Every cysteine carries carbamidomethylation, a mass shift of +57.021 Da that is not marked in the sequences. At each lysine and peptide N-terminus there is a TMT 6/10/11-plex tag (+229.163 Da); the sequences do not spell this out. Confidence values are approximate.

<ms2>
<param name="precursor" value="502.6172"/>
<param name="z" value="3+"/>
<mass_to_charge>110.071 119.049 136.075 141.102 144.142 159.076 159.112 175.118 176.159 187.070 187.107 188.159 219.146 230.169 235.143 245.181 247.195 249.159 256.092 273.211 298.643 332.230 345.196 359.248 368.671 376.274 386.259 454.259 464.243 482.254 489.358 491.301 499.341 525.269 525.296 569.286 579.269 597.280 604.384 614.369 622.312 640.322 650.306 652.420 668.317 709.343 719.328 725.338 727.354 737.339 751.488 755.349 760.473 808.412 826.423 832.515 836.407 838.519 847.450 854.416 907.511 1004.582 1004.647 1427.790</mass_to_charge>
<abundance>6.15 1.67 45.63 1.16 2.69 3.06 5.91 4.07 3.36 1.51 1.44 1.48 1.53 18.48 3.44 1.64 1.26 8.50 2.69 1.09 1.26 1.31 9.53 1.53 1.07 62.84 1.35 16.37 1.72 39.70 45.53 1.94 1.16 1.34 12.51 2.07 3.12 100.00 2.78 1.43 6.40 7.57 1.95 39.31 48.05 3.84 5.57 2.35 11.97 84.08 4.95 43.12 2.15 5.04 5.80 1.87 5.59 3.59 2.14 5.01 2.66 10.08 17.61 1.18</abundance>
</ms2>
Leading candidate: DHDASVYLK
Confidence: high, 99%
Modified residues: only the fixed ones
Chemical formula: C62[13C]8H110N14[15N]2O20
Calculated monoisotopic mass: 1504.8291 Da
Matched intensity: 84%
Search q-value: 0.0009
Taxon: Nematostella vectensis
Observed mass: 1504.830 Da
Order not fixed by the main ion series: none
Fragment annotation: {"110.071": "Imm-H", "136.075": "Imm-Y", "159.076": "int AS", "159.112": "int SV-CO", "187.070": "int DA", "187.107": "int SV", "230.169": "tag ion", "245.181": "y2^2", "345.196": "b1", "359.248": "y1-NH3", "376.274": "y1", "454.259": "a2", "464.243": "b2-H2O", "482.254": "b2", "489.358": "y2", "569.286": "a3", "579.269": "b3-H2O", "597.280": "b3", "640.322": "a4", "650.306": "b4-H2O", "652.420": "y3", "668.317": "b4", "727.354": "a5", "737.339": "b5-H2O", "751.488": "y4", "755.349": "b5", "826.423": "a6", "836.407": "b6-H2O", "838.519": "y5", "854.416": "b6"}

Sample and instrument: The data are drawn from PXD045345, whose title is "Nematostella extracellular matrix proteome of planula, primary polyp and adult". Sample species: Nematostella vectensis. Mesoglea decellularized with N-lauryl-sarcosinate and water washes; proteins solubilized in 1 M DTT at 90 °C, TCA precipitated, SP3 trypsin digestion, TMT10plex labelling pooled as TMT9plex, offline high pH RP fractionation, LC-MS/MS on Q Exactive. Enzymatic digestion was performed using trypsin. Source instrument: Q Exactive.